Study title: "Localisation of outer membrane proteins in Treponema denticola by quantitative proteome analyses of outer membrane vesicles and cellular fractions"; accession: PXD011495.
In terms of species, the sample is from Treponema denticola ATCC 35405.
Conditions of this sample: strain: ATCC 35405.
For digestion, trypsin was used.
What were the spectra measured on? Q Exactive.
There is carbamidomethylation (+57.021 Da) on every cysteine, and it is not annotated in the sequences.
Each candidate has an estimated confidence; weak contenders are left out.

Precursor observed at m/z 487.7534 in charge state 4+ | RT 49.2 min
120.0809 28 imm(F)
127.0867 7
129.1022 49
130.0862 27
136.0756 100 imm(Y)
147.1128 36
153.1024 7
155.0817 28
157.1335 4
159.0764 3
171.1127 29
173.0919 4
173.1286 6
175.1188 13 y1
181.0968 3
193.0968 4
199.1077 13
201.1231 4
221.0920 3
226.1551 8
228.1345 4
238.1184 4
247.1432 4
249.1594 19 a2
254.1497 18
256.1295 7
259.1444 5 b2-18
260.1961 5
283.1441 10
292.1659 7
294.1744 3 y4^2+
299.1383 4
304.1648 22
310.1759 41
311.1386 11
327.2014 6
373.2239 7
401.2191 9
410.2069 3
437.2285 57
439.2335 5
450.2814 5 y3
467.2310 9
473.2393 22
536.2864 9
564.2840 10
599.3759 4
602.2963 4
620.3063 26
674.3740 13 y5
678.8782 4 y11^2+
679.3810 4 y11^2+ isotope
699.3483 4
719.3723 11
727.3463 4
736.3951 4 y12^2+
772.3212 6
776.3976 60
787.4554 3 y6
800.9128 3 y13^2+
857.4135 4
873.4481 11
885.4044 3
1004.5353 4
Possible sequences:
1. YLAEDGRENIISHFKR | 90%
PTMs: none
Elemental formula: C86H134N26O26
Theoretical neutral mass: 1946.9963 Da
Mass error: -6.0 ppm
Explained intensity: 24%
Bond coverage: 8 of 15
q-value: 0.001
Source protein: Peptidase, M20/M25/M40 family (TDE_0450, Q73QJ3)
Protein's organism: Treponema denticola
Precursor neutral mass: 1946.984 Da
Order not fixed by the main ion series: Y1-A3, G6-I10, F14-K15